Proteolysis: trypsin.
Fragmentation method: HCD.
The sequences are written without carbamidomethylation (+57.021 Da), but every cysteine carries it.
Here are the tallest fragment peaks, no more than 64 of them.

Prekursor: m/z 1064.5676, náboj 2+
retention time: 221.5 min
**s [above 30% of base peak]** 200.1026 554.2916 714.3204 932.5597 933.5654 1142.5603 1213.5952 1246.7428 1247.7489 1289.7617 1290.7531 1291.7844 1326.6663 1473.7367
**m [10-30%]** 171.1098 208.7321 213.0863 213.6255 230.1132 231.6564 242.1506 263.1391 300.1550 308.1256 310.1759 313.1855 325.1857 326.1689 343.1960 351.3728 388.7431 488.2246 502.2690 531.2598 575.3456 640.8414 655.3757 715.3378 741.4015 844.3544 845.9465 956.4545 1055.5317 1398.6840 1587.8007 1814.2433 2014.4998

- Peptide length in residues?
  The peptide is 18 residues long.

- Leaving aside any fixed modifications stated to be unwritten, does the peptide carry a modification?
  No, none to report.

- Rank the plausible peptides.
  * AQLTQLFLASVLECPFYK, probability 99%

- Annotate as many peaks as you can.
  310.1759 -> y2 +YK, 554.2916 -> y4 +PF, 714.3204 -> y5 +C, 956.4545 -> y7 +LE, 1055.5317 -> y8 +V, 1142.5603 -> y9 +S, 1213.5952 -> y10 +A, 1326.6663 -> y11 +L, 1473.7367 -> y12 +F, 200.1026 -> b2 +AQ, 313.1855 -> b3 +L, 655.3757 -> b6 +TQL, 325.1857 -> QLT-H2O internal, 343.1960 -> QLT internal

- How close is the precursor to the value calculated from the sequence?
  By calculation the m/z is 1064.5610, which means an error of +6.2 ppm.